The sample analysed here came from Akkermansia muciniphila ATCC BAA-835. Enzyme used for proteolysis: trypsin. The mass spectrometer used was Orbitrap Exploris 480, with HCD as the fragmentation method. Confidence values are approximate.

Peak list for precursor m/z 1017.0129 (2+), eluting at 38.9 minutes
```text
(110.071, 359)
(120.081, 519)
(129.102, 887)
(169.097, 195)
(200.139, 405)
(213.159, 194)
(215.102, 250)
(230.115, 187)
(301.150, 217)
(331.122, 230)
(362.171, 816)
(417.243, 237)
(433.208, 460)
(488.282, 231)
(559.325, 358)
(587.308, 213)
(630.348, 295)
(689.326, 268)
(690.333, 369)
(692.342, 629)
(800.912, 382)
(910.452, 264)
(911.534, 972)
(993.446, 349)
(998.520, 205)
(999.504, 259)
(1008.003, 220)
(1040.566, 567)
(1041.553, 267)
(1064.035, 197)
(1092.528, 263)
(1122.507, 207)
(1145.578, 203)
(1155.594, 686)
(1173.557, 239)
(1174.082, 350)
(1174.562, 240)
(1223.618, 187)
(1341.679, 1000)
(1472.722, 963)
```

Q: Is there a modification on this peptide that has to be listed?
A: No reportable modification.

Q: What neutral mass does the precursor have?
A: Applying (m/z − 1.00728) × 2 yields 2032.011 Da.

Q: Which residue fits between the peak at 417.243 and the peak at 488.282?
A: gap=71.039; residue=alanine (A); residue mass=71.037

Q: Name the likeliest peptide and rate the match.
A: DVFAKMWDEPALAAAQAAK
Confidence: 99%
Lower-ranked matches: none in contention

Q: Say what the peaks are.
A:
1341.679,y13
911.534,y10
1472.722,y14
129.102,y1-H2O
362.171,b3
1155.594,y12
692.342,b6
1040.566,y11
120.081,imm(F)
433.208,b4
200.139,y2-H2O
800.912,y15^2+
559.325,y6
993.446,b8
630.348,y7
215.102,b2
417.243,y4
488.282,y5
1008.003,precursor-H2O^2+
1122.507,b9
169.097,int(PA)

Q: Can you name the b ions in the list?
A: b2, b3, b4, b6, b8 and b9.

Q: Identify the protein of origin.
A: Aspartyl/glutamyl-tRNA(Asn/Gln) amidotransferase subunit B (gatB, B2UMA7), residues 401 to 419.

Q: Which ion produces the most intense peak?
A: Ion: y13. m/z: 1341.679. Corresponds to the last 13 residues (WDEPALAAAQAAK), charge 1+.